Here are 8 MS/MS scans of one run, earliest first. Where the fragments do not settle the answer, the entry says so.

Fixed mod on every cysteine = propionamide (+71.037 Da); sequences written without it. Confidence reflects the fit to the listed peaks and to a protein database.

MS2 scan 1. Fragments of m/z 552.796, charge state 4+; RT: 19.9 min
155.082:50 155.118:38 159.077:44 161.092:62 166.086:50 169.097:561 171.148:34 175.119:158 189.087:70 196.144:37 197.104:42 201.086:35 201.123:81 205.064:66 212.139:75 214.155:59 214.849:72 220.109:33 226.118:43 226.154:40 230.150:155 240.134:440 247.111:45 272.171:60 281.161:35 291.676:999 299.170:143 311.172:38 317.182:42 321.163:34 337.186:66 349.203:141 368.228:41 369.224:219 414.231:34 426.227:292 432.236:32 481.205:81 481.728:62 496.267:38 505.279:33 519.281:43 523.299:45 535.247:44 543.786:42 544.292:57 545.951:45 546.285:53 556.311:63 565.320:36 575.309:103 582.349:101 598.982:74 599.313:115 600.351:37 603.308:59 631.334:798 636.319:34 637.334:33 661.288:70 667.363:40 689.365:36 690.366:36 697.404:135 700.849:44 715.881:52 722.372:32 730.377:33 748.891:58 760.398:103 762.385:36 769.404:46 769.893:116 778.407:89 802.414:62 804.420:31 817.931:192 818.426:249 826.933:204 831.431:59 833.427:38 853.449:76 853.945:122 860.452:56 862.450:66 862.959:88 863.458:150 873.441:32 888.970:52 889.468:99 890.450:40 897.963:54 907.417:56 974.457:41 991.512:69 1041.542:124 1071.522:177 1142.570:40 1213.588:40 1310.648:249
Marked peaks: 155.082 internal-PG, 161.092 a(2), 169.097 internal-PA, 175.119 y(1), 189.087 b(2), 201.086 internal-AE, 212.139 internal-TK-H2O, 226.118 internal-PGA, 226.154 internal-KP, 230.150 internal-TK, 240.134 internal-PAA, 272.171 y(2), 291.676 y(5)^2, 299.170 b(3)-H2O, 317.182 b(3), 337.186 internal-PAAP, 368.228 internal-KPAA, 369.224 y(3), 414.231 b(4), 426.227 y(8)^2, 556.311 b(6), 565.320 y(5)-NH3, 575.309 y(17)^3, 582.349 y(5), 598.982 y(18)^3, 599.313 y(18)^3 iso1, 603.308 y(12)^2, 631.334 y(19)^3, 769.404 y(15)-H2O^2, 769.893 y(15)-NH3^2, 778.407 y(15)^2, 817.931 y(16)-H2O^2, 818.426 y(16)-NH3^2, 826.933 y(16)^2, 853.449 y(17)-H2O^2, 853.945 y(17)-NH3^2, 862.450 y(17)^2, 862.959 y(17)^2 iso1, 863.458 y(17)^2 iso2, 888.970 y(18)-H2O^2, 889.468 y(18)-H2O^2 iso1, 897.963 y(18)^2
Proposed sequence: STKPAAPPPRPGAEGPDGRPPR (near certain)
PTMs: none
Monoisotopic mass: 2207.1559 Da
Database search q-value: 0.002
From protein: Plectin/eS10 N-terminal domain-containing protein (PANT1444_LOCUS13792, A0A7S0HMZ6)
Precursor neutral mass: 2207.155 Da

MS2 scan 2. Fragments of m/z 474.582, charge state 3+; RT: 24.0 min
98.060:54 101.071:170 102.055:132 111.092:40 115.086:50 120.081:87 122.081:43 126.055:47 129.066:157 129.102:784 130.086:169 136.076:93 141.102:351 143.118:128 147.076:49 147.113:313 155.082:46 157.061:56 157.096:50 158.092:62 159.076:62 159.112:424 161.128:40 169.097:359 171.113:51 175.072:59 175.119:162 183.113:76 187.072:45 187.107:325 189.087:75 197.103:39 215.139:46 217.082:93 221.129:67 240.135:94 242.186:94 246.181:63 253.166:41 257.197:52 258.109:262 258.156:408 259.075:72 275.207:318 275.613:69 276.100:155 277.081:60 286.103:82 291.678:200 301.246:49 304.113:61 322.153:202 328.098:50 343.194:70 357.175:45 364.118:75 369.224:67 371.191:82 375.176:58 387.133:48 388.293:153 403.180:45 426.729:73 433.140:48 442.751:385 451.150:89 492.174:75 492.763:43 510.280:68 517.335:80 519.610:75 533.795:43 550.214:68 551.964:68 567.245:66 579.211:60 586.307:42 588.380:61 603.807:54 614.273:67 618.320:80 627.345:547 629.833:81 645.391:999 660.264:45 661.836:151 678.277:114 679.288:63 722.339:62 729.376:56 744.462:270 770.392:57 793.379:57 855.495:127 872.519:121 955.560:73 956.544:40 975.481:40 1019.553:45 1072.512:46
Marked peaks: 101.071 imm(Q), 102.055 imm(E), 129.102 y(1)-H2O, 130.086 y(1)-NH3, 147.113 y(1), 159.112 a(2), 169.097 b(2)-H2O, 187.107 b(2), 257.197 y(2)-H2O, 258.109 internal-GAE, 275.207 y(2), 286.103 internal-SSE-H2O, 304.113 internal-SSE, 357.175 internal-VGAE, 364.118 internal-SEM(+15.99), 371.191 internal-GAEI, 388.293 y(3), 403.180 b(4), 451.150 internal-SSEM(+15.99), 492.174 internal-SEM(+15.99)Q, 510.280 y(9)^2, 517.335 y(4), 550.214 b(5), 614.273 b(6)-CH4SO, 618.320 y(11)^2, 629.833 y(12)-CH4SO^2, 645.391 y(6), 660.264 b(6)-H2O, 661.836 y(12)^2, 678.277 b(6), 744.462 y(7), 855.495 y(8)-NH3, 872.519 y(8), 955.560 y(9)-CH4SO, 1019.553 y(9)
Proposed sequence: VSSEM(+15.99)QVGAEIKK (near certain)
PTMs: oxidation on M5
Monoisotopic mass: 1420.7232 Da
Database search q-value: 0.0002
Precursor neutral mass: 1420.724 Da

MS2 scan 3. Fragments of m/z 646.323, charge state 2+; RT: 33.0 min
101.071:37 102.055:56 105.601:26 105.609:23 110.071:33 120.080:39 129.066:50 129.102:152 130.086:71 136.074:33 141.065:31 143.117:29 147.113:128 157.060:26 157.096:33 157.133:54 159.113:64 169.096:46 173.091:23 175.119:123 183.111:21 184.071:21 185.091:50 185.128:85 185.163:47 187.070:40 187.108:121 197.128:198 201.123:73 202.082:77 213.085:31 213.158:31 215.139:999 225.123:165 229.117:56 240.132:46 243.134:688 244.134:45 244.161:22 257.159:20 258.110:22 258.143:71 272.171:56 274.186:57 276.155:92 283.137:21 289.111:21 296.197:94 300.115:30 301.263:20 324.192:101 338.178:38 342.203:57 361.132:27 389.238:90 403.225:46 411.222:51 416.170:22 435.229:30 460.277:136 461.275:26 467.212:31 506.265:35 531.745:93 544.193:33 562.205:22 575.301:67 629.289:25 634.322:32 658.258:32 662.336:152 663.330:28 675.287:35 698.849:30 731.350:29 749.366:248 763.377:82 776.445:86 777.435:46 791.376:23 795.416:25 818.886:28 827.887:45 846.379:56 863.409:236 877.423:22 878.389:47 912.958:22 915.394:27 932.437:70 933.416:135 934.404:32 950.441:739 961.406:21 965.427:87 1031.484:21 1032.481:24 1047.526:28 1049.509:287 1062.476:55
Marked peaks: 102.055 a(1), 129.102 y(1)-H2O, 130.086 y(1)-NH3, 147.113 y(1), 157.133 internal-AL-CO, 159.113 internal-VS-CO, 169.096 internal-VS-H2O, 184.071 internal-SN-H2O, 185.128 internal-AL, 185.163 internal-LV-CO, 187.070 internal-DA, 187.108 internal-VS, 202.082 internal-SN, 213.158 internal-LV, 215.139 a(2), 225.123 b(2)-H2O, 243.134 b(2), 258.143 y(2)-H2O, 276.155 y(2), 324.192 b(3)-H2O, 342.203 b(3), 361.132 internal-SSDA, 389.238 y(3), 411.222 b(4)-H2O, 460.277 y(4), 467.212 y(9)-NH3^2, 575.301 y(5), 662.336 y(6), 731.350 y(7)-H2O, 749.366 y(7), 846.379 y(8)-NH3, 863.409 y(8), 932.437 y(9)-H2O, 933.416 y(9)-NH3, 950.441 y(9), 1032.481 y(10)-NH3, 1049.509 y(10)
Proposed sequence: ELVSNSSDALEK (near certain)
PTMs: none
Monoisotopic mass: 1290.6303 Da
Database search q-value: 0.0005
From protein: Histidine kinase/HSP90-like ATPase domain-containing protein (PANT1444_LOCUS3970, A0A7S0E610)
Precursor neutral mass: 1290.631 Da

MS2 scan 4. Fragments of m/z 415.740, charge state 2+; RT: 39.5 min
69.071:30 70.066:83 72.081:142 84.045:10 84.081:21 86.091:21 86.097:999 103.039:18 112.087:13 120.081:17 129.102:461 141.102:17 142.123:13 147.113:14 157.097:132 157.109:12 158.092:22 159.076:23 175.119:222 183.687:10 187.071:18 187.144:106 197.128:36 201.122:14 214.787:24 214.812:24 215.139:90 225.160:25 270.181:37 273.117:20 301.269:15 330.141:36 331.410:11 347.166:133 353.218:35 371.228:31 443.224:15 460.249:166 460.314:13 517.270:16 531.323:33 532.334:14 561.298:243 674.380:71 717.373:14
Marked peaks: 72.081 imm(V), 86.097 imm(L/I), 112.087 imm(R-NH3), 129.102 a(2), 157.097 b(2), 157.109 y(1)-H2O, 158.092 y(1)-NH3, 175.119 y(1), 187.144 internal-IT-CO, 197.128 internal-IT-H2O, 215.139 internal-IT, 270.181 b(3), 273.117 y(2)-NH3, 330.141 y(3)-NH3, 347.166 y(3), 353.218 b(4)-H2O, 371.228 b(4), 443.224 y(4)-NH3, 460.249 y(4), 561.298 y(5), 674.380 y(6)
Proposed sequence: GVITLGDR (near certain)
PTMs: none
Monoisotopic mass: 829.4658 Da
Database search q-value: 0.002
Precursor neutral mass: 829.465 Da

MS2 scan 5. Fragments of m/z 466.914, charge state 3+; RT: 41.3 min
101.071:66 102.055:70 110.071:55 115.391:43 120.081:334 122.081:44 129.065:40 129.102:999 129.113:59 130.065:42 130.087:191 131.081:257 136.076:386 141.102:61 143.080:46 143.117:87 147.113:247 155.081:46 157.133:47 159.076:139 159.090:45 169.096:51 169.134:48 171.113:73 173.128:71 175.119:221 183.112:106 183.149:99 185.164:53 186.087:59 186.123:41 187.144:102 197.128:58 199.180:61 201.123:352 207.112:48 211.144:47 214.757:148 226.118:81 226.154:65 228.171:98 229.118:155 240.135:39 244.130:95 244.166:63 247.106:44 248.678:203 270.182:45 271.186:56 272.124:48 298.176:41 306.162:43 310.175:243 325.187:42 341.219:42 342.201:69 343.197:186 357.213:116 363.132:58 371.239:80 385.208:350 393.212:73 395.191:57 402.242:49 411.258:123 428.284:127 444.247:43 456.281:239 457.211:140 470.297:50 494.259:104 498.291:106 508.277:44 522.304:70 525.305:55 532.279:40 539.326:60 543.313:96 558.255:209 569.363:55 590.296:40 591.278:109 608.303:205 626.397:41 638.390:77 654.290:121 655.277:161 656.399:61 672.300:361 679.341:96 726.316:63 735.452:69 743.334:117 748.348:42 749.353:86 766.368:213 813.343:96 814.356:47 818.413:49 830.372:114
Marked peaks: 129.102 y(1)-H2O, 130.087 y(1)-NH3, 136.076 imm(Y), 147.113 y(1), 211.144 b(2)-NH3, 228.171 b(2), 310.175 y(2), 325.187 b(3)-H2O, 342.201 internal-DIL, 343.197 b(3), 357.213 internal-KDI, 363.132 internal-NTM(+15.99), 393.212 y(3)-CH4SO, 428.284 a(4), 456.281 b(4), 457.211 y(3), 470.297 internal-KDIL, 494.259 y(4)-CH4SO, 558.255 y(4), 569.363 b(5), 608.303 y(5)-CH4SO, 638.390 b(6)-H2O, 654.290 y(5)-H2O, 655.277 y(5)-NH3, 656.399 b(6), 672.300 y(5), 679.341 y(6)-CH4SO, 726.316 y(6)-NH3, 743.334 y(6), 766.368 y(7)-CH4SO, 813.343 y(7)-NH3, 830.372 y(7)
Proposed sequence: VKDILSANTM(+15.99)YK (near certain)
PTMs: oxidation on M10
Monoisotopic mass: 1397.7225 Da
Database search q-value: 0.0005
From protein: Uncharacterized protein (PANT1444_LOCUS8815, A0A7S0EL18)
Precursor neutral mass: 1397.720 Da

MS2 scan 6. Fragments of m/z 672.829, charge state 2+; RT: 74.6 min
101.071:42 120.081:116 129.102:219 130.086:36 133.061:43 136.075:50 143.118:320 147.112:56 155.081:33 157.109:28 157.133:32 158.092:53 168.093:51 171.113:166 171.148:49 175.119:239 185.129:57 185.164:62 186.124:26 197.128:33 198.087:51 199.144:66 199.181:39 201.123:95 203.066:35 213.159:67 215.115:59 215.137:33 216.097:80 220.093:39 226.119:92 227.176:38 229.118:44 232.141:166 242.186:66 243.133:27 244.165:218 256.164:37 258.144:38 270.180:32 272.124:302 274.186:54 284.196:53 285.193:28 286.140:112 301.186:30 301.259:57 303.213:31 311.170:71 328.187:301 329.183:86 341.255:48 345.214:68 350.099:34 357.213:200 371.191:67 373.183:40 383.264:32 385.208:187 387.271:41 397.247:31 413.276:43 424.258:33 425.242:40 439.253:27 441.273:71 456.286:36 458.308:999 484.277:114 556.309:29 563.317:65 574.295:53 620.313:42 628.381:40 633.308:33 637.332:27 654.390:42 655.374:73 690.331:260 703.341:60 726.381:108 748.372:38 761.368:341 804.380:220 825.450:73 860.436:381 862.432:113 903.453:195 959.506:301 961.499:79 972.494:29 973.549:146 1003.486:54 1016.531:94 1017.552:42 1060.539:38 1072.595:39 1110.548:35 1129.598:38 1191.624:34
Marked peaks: 120.081 imm(F), 129.102 y(1)-H2O, 130.086 y(1)-NH3, 136.075 imm(Y), 143.118 a(2), 147.112 y(1), 171.113 b(2), 244.165 y(2), 258.144 a(3), 286.140 b(3), 328.187 y(3)-NH3, 345.214 y(3), 563.317 y(5), 726.381 y(6), 825.450 y(7), 972.494 y(8), 1110.548 y(10)-CH4SO
Proposed sequence: GLDSM(+15.99)VYFATPK (near certain)
PTMs: oxidation on M5
Monoisotopic mass: 1343.6431 Da
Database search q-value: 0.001
Precursor neutral mass: 1343.643 Da

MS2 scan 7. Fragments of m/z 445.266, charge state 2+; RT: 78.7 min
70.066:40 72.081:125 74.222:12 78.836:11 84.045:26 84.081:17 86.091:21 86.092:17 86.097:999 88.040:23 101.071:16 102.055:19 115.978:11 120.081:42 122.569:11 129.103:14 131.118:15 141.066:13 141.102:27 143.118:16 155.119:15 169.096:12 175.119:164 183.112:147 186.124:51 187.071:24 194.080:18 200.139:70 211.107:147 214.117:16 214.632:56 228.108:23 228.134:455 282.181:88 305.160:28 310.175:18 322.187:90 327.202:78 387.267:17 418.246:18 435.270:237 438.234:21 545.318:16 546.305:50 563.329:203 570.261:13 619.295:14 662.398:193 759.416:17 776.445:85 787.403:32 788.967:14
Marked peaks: 72.081 imm(V), 84.045 imm(Q-NH3), 86.097 imm(L/I), 101.071 imm(Q), 120.081 imm(F), 175.119 y(1), 186.124 internal-NV-CO, 200.139 a(2), 211.107 b(2)-NH3, 214.117 internal-NV, 228.134 b(2), 305.160 y(2)-NH3, 310.175 b(3)-NH3, 322.187 y(2), 327.202 b(3), 418.246 y(3)-NH3, 435.270 y(3), 438.234 b(4)-NH3, 545.318 y(4)-H2O, 546.305 y(4)-NH3, 563.329 y(4), 662.398 y(5), 759.416 y(6)-NH3, 776.445 y(6)
Proposed sequence: LNVQIFR (toss-up) or LNVQLFR (toss-up)
I/L variants: identical fragment masses.
Precursor neutral mass: 888.517 Da

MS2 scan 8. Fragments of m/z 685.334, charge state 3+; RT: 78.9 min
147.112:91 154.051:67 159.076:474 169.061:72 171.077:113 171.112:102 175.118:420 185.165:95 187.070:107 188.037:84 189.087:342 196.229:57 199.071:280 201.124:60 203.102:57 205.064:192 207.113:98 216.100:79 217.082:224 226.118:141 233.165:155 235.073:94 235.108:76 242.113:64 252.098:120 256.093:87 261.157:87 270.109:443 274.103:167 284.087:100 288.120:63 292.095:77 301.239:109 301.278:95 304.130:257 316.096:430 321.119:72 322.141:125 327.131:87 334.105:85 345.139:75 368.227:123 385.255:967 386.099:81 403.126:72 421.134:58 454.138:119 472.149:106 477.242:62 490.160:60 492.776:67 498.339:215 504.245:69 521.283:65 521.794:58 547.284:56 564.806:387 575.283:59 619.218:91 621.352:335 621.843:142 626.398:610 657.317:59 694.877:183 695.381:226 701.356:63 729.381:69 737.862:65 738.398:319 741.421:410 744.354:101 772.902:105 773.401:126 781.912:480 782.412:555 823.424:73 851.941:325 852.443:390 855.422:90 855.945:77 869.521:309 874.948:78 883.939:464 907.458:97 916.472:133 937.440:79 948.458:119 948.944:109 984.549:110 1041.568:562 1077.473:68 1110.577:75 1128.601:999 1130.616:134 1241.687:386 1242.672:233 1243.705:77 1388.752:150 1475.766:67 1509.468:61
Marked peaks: 159.076 b(2), 169.061 internal-EG-H2O, 175.118 y(1), 187.070 internal-EG, 189.087 internal-SE-CO, 199.071 internal-SE-H2O, 201.124 internal-LS, 205.064 internal-GM(+15.99), 207.113 internal-SF-CO, 217.082 internal-SE, 233.165 internal-FL-CO, 235.073 internal-M(+15.99)S, 235.108 internal-SF, 256.093 internal-SEG-H2O, 261.157 internal-FL, 270.109 b(3)-H2O, 274.103 internal-SEG, 288.120 b(3), 292.095 internal-GM(+15.99)S, 304.130 internal-SSF-H2O, 316.096 internal-EGM(+15.99)-H2O, 322.141 internal-SSF, 327.131 b(4)-H2O, 334.105 internal-EGM(+15.99), 345.139 b(4), 368.227 y(3)-NH3, 385.255 y(3), 492.776 y(8)^2, 498.339 y(4), 521.283 y(9)^2, 564.806 y(10)^2, 621.352 y(11)^2, 626.398 y(5), 694.877 y(12)^2, 695.381 y(12)^2 iso1, 729.381 y(13)-H2O^2, 738.398 y(13)^2, 741.421 y(6), 772.902 y(14)-H2O^2, 773.401 y(14)-NH3^2, 781.912 y(14)^2, 782.412 y(14)^2 iso1, 823.424 y(15)-CH4SO^2, 851.941 y(16)-CH4SO^2, 852.443 y(16)-CH4SO^2 iso1, 855.422 y(15)^2, 869.521 y(7), 883.939 y(16)^2, 948.458 y(17)^2, 984.549 y(8), 1041.568 y(9), 1110.577 y(10)-H2O, 1128.601 y(10), 1241.687 y(11), 1388.752 y(12), 1475.766 y(13)
Proposed sequence: ASEGM(+15.99)SSFLSGDKDQLPLR (near certain)
PTMs: oxidation on M5
Monoisotopic mass: 2052.9786 Da
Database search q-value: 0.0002
From protein: Translation initiation factor IF-2, chloroplastic (PANT1444_LOCUS15915, A0A7S0F1A9)
Precursor neutral mass: 2052.980 Da

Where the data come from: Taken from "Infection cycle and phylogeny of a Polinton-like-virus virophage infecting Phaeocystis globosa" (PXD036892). Recorded for this sample: method: Q Exactive HF. Digested with trypsin. Ions fragmented via HCD.